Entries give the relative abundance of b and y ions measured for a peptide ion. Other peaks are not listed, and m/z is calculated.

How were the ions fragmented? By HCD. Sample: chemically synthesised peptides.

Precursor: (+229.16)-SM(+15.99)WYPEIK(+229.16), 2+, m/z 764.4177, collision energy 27
[
317.202|1500 <b1>,
376.276|3701 <y1>,
464.238|1600 <b2>,
489.360|3201 <y2>,
650.317|2200 <b3>,
715.455|10000 <y4>,
813.380|5098 <b4>,
878.518|1801 <y5>,
1039.476|1000 <b6>,
1064.598|1200 <y6>,
1152.560|800 <b7>,
1211.633|600 <y7>
]

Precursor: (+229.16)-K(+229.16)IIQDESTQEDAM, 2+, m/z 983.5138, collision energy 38
[
150.058|2439 <y1>,
221.095|1464 <y2>,
587.428|8785 <b1>,
593.366|10000 <b6²⁺>,
636.882|7808 <b7²⁺>,
687.406|3416 <b8²⁺>,
700.512|4634 <b2>,
751.435|3172 <b9²⁺>,
813.596|3416 <b3>,
815.956|1219 <b10²⁺>,
873.470|4392 <b11²⁺>,
908.988|488 <b12²⁺>,
941.655|1708 <b4>,
1056.682|4392 <b5>,
1185.724|1952 <b6>,
1272.756|1219 <b7>,
1373.804|488 <b8>
]

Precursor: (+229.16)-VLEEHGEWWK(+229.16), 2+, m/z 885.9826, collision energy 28
[
329.239|5298 <b1>,
376.276|10000 <y1>,
442.323|2600 <b2>,
562.355|3101 <y2>,
571.365|4299 <b3>,
700.408|5601 <b4>,
748.434|3401 <y3>,
837.467|3101 <b5>,
934.498|4299 <y5>,
1023.531|3201 <b7>,
1071.557|4500 <y6>,
1200.600|2600 <y7>,
1329.642|2600 <y8>,
1395.689|2900 <b9>,
1442.727|2400 <y9>
]

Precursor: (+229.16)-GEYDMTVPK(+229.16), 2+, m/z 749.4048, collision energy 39
[
287.192|800 <b1>,
376.276|1600 <y1>,
416.234|1899 <b2>,
473.328|10000 <y2>,
572.397|600 <y3>,
579.298|500 <b3>,
673.445|400 <y4>,
694.325|3899 <b4>,
804.485|600 <y5>,
825.365|1200 <b5>,
919.512|100 <y6>,
926.413|2300 <b6>,
1025.481|1000 <b7>
]

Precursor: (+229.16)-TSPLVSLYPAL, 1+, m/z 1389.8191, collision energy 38
[
203.139|200 <y2>,
300.192|1600 <y3>,
331.218|4800 <b1>,
418.250|9702 <b2>,
463.255|400 <y4>,
515.303|800 <b3>,
628.387|10000 <b4>,
727.455|7598 <b5>,
814.487|9800 <b6>,
927.571|2400 <b7>,
1090.635|700 <b8>
]

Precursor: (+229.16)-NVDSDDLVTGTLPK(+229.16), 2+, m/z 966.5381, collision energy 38
[
344.213|2400 <b1>,
376.276|1300 <y1>,
443.282|1100 <b2>,
473.328|10000 <y2>,
558.308|3000 <b3>,
586.413|900 <y3>,
687.460|300 <y4>,
744.482|700 <y5>,
760.367|1300 <b5>,
845.529|1000 <y6>,
875.394|3899 <b6>,
944.598|300 <y7>,
988.478|1801 <b7>,
1057.682|300 <y8>,
1087.547|1000 <b8>,
1172.709|100 <y9>,
1188.595|300 <b9>,
1245.616|200 <b10>,
1346.664|300 <b11>,
1374.768|100 <y11>,
1459.748|100 <b12>
]

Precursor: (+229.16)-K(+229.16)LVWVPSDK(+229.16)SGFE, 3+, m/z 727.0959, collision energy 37
[
148.060|100 <y1>,
294.218|900 <b1²⁺>,
295.129|200 <y2>,
350.760|3101 <b2²⁺>,
400.294|9302 <b3²⁺>,
493.334|10000 <b4²⁺>,
542.868|4500 <b5²⁺>,
548.280|1700 <y8²⁺>,
587.428|700 <b1>,
692.424|400 <b8²⁺>,
700.512|700 <b2>,
796.440|1500 <y5>,
799.581|1500 <b3>,
911.467|400 <y6>,
985.660|1300 <b4>,
998.499|900 <y7>,
1084.728|800 <b5>,
1095.552|5498 <y8>,
1194.620|500 <y9>,
1380.700|400 <y10>,
1479.768|100 <y11>
]

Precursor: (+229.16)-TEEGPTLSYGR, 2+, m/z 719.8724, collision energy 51
[
175.119|9102 <y1>,
232.140|2200 <y2>,
331.218|3999 <b1>,
395.204|1400 <y3>,
460.260|7002 <b2>,
482.236|1400 <y4>,
589.303|7202 <b3>,
595.320|500 <y5>,
646.325|10000 <b4>,
696.367|400 <y6>,
743.377|700 <b5>,
793.420|500 <y7>,
844.425|1500 <b6>,
850.442|1100 <y8>,
979.484|600 <y9>
]

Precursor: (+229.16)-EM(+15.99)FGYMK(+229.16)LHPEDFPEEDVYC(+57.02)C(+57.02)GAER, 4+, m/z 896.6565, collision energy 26
[
304.162|400 <y2>,
376.644|600 <y6²⁺>,
432.220|600 <y4>,
458.176|1200 <y7²⁺>,
537.952|1600 <b9³⁺>,
592.251|1100 <y5>,
613.318|1200 <b11³⁺>,
651.660|3501 <b12³⁺>,
700.683|4700 <b13³⁺>,
733.034|1300 <b14³⁺>,
737.896|500 <b8²⁺>,
742.793|4099 <y12²⁺>,
752.281|3701 <y6>,
776.048|1700 <b15³⁺>,
806.425|7798 <b9²⁺>,
816.327|700 <y13²⁺>,
819.062|3501 <b16³⁺>,
857.404|9199 <b17³⁺>,
890.427|10000 <b18³⁺>,
915.345|7202 <y7>,
944.782|1801 <b19³⁺>,
976.986|2200 <b12²⁺>,
986.888|3201 <y16²⁺>,
998.125|700 <b20³⁺>,
1014.413|1700 <y8>,
1050.520|4700 <b13²⁺>,
1129.440|2100 <y9>,
1137.169|600 <b24³⁺>,
1258.483|2000 <y10>,
1285.603|1200 <b17²⁺>,
1335.137|1100 <b18²⁺>,
1387.525|1000 <y11>,
1484.578|3201 <y12>
]

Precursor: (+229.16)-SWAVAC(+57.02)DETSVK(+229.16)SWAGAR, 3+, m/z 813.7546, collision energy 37
[
175.119|9800 <y1>,
246.156|500 <y2>,
303.178|1300 <y3>,
317.202|5498 <b1>,
374.215|2000 <y4>,
502.796|1200 <y7²⁺>,
503.282|5298 <b2>,
552.330|1200 <y8²⁺>,
560.294|1200 <y5>,
574.319|10000 <b3>,
595.846|1899 <y9²⁺>,
646.370|2900 <y10²⁺>,
647.326|2700 <y6>,
673.387|9199 <b4>,
710.891|8599 <y11²⁺>,
744.424|5000 <b5>,
768.404|1300 <y12²⁺>,
848.420|1500 <y13²⁺>,
883.938|3101 <y14²⁺>,
896.969|1400 <b12²⁺>,
904.455|1899 <b6>,
933.472|3000 <y15²⁺>,
940.485|1600 <b13²⁺>,
968.991|2700 <y16²⁺>,
1004.584|2600 <y7>,
1019.482|4700 <b7>,
1062.031|1801 <y17²⁺>,
1097.554|2100 <b16²⁺>,
1133.072|2600 <b17²⁺>,
1148.524|1801 <b8>,
1190.684|2100 <y9>,
1291.732|1300 <y10>,
1420.775|1300 <y11>,
1535.802|1100 <y12>,
1766.869|1300 <y14>
]

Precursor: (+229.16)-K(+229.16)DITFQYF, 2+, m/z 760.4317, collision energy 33
[
166.086|700 <y1>,
329.150|1000 <y2>,
458.797|2600 <b4²⁺>,
532.331|3201 <b5²⁺>,
587.428|300 <b1>,
596.361|10000 <b6²⁺>,
677.892|1600 <b7²⁺>,
702.455|900 <b2>,
815.539|400 <b3>,
916.587|600 <b4>,
1063.655|600 <b5>,
1191.714|500 <b6>
]

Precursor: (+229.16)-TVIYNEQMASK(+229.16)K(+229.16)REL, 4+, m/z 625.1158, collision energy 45
[
331.218|4600 <b1>,
417.246|200 <y3>,
430.286|10000 <b2>,
516.981|200 <y9³⁺>,
543.370|7900 <b3>,
609.900|200 <y6²⁺>,
645.419|700 <y7²⁺>,
652.364|200 <y12³⁺>,
706.434|1801 <b4>,
710.939|600 <y8²⁺>,
774.968|500 <y9²⁺>,
820.477|800 <b5>,
839.490|300 <y10²⁺>,
896.511|200 <y11²⁺>,
949.519|400 <b6>,
978.043|200 <y12²⁺>,
1034.585|100 <y13²⁺>,
1077.578|100 <b7>,
1084.119|200 <y14²⁺>
]

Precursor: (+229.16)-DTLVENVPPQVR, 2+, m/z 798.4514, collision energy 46
[
175.119|8198 <y1>,
274.187|1100 <y2>,
345.197|9302 <b1>,
446.245|8999 <b2>,
499.299|1700 <y4>,
559.329|10000 <b3>,
596.352|6099 <y5>,
658.397|5898 <b4>,
695.420|900 <y6>,
787.440|5898 <b5>,
809.463|1000 <y7>,
901.483|3999 <b6>,
938.505|700 <y8>,
1000.551|200 <b7>,
1037.574|300 <y9>,
1150.658|400 <y10>,
1251.706|400 <y11>
]